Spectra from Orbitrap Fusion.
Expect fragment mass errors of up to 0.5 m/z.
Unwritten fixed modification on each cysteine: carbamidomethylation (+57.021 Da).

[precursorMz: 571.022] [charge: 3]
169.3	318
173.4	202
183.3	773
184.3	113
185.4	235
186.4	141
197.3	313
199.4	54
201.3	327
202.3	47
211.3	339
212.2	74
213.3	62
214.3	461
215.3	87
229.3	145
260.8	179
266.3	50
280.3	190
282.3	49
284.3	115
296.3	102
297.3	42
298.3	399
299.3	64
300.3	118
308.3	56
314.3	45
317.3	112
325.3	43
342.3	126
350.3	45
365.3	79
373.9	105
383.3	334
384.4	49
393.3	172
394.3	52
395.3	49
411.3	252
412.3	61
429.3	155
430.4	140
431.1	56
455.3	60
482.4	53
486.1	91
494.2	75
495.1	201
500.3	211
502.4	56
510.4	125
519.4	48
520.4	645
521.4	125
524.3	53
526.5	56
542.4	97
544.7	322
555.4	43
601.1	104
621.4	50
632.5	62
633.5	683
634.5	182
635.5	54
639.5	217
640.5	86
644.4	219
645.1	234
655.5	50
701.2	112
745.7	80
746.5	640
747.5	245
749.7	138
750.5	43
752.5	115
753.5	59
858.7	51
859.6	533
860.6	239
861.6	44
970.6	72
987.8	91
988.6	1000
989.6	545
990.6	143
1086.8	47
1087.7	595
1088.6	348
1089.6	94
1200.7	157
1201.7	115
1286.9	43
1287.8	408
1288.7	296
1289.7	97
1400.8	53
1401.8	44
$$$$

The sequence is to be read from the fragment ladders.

The neutral mass calculated from the precursor m/z 571.022 and charge 3+ is 1710.044 Da.

y series | from C-terminus | start H2O + H+ (19.018):
y2 284.3: +265.3 = a gap that could be H + K/Q
y3 383.3: +99.0 = V
y4 520.4: +137.1 = H
y5 633.5: +113.1 = L/I
y6 746.5: +113.0 = L/I
y7 859.6: +113.1 = L/I
y8 988.6: +129.0 = E
y9 1087.7: +99.1 = V
y10 1200.7: +113.0 = L/I
y11 1287.8: +87.1 = S
y12 1400.8: +113.0 = L/I
Going from the last y ion to the whole peptide (MH+): 310.3 = a gap that could be F + Y, or M(+15.99) + Y

These singly charged ions give only part of the sequence: [310.3 Da]LSLVELLLHV[265.3 Da]. Read L as L or I.

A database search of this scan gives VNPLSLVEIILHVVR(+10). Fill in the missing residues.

Gap 310.3 -> VNP (310.164)
Gap 265.3 -> VR(+10) (265.178)
The whole peptide comes to 1710.043 Da, against 1710.044 measured.

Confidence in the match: confident, 99%
Ions assigned: 214.3 = b2, 260.8 = y4++, 266.3 = y2-H2O, 284.3 = y2, 317.3 = y5++, 365.3 = y3-H2O, 373.9 = y6++, 383.3 = y3, 384.4 = y3 iso1, 486.1 = y8-H2O++, 495.1 = y8++, 500.3 = y13+++, 502.4 = y4-H2O, 520.4 = y4, 521.4 = y4 iso1, 544.7 = y9++, 601.1 = y10++, 633.5 = y5, 634.5 = y5 iso1, 644.4 = y11++, 701.2 = y12++, 746.5 = y6, 747.5 = y6 iso1, 749.7 = y13++, 859.6 = y7, 860.6 = y7 iso1, 970.6 = y8-H2O, 988.6 = y8, 989.6 = y8 iso1, 1087.7 = y9, 1088.6 = y9 iso1, 1200.7 = y10, 1201.7 = y10 iso1, 1287.8 = y11, 1288.7 = y11 iso1, 1400.8 = y12, 1401.8 = y12 iso1